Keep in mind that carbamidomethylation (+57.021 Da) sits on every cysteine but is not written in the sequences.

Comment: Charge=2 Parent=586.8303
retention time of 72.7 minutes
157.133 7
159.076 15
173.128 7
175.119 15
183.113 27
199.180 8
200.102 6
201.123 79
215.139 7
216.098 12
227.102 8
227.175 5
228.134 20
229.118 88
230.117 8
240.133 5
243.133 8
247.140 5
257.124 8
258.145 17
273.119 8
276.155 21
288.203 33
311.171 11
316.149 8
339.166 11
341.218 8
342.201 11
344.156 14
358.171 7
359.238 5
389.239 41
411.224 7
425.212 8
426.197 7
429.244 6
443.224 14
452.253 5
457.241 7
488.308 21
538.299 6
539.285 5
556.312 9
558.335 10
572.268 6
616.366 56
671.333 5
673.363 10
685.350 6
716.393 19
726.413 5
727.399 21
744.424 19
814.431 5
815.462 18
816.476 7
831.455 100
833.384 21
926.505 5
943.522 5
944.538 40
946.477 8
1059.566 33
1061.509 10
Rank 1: IDISQGAVLEK
Chance of being right: 50%
Other candidates: IDLSQGAVLEK (prob. 50%)
Interpreted peaks, taking the likeliest candidate:
276.155: y2
389.239: y3
488.308: y4
616.366: y6
744.424: y7
831.455: y8
944.538: y9
1059.566: y10
229.118: b2
342.201: b3
685.350: b7
258.145: y2-H2O
726.413: y7-H2O
727.399: y7-NH3
814.431: y8-NH3
411.224: b4-H2O
539.285: b5-H2O
201.123: a2
215.139: internal LE-CO
216.098: internal SQ
228.134: internal GAV
243.133: internal LE
257.124: internal QGA
273.119: internal SQG
316.149: internal DIS
341.218: internal GAVL
344.156: internal SQGA

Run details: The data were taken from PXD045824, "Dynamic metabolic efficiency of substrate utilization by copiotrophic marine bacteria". Organisms in this study: Alteromonas macleodii and Ruegeria pomeroyi DSS-3. Sample details: strain: DSS-3; material: cells; medium: acetate. Digested with trypsin. The experiment used Orbitrap Fusion as its mass spectrometer.